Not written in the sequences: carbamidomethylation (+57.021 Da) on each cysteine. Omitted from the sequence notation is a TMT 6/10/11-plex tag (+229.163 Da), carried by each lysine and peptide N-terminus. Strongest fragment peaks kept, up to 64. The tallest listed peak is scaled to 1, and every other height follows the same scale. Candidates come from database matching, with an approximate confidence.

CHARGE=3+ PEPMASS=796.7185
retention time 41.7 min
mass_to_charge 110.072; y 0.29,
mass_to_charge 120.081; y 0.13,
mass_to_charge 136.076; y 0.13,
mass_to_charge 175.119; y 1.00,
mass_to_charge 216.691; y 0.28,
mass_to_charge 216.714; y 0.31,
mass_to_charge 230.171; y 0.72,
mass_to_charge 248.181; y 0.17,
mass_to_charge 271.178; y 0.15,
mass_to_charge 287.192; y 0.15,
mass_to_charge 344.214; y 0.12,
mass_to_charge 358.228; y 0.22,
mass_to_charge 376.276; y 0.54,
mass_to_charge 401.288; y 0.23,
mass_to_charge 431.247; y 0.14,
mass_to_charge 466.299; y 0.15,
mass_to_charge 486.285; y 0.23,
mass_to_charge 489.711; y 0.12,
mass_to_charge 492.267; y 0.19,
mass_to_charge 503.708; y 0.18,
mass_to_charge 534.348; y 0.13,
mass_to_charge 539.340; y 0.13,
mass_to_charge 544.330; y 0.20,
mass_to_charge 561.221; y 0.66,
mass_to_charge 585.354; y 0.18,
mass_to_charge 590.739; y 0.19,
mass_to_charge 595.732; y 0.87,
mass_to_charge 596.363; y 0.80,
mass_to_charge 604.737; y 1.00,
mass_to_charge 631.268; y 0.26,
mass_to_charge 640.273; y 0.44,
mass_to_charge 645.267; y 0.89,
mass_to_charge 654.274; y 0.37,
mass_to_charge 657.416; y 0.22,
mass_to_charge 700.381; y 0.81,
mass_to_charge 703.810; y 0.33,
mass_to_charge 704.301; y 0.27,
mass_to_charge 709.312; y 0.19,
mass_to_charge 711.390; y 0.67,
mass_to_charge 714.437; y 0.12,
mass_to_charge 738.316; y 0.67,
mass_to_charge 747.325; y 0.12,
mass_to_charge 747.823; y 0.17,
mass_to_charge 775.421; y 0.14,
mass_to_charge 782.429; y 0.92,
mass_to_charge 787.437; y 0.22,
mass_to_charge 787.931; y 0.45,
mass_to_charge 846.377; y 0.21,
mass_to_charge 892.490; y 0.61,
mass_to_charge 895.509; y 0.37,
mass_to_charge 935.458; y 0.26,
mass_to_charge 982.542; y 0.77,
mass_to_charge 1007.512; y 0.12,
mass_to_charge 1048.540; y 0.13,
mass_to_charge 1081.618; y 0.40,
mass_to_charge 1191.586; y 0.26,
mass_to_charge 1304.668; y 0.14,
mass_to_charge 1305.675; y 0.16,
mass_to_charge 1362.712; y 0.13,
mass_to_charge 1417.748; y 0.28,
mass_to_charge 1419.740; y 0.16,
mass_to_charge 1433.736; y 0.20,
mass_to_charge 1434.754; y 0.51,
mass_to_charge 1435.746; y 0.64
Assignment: FDGCHCDSVVSLAN[+0.9840]GYK
Match probability: 0.99
Mods: deamidation on N14
Elemental formula: C97[13C]8H160N24[15N]2O33S2
Theoretical neutral mass: 2387.1292 Da
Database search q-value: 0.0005
Species: Rattus norvegicus
Neutral mass: 2387.134 Da
Order not shown by the fragments: F1-D2, G3-C4
Ions assigned: [(110.072, "imm(H)"), (120.081, "imm(F)"), (136.076, "imm(Y)"), (230.171, "tag ion"), (376.276, "y1"), (492.267, "b2"), (503.708, "b6++"), (539.340, "y2"), (561.221, "b7++"), (595.732, "b8-H2O++"), (596.363, "y3"), (604.737, "b8++"), (645.267, "b9-H2O++"), (654.274, "b9++"), (703.810, "b10++"), (709.312, "b4"), (711.390, "y4"), (738.316, "b11-H2O++"), (747.325, "b11++"), (747.823, "b11++ 13C"), (782.429, "y5"), (846.377, "b5"), (895.509, "y6"), (982.542, "y7"), (1081.618, "y8")]

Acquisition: Species of origin: Rattus norvegicus. Experimental condition: material: adenohypophysis; multiplexed conditions: negative control and GnRH (gonadorelin) treated. Proteolysis was carried out with trypsin. Fragment spectra were generated by HCD and measured on Q Exactive HF.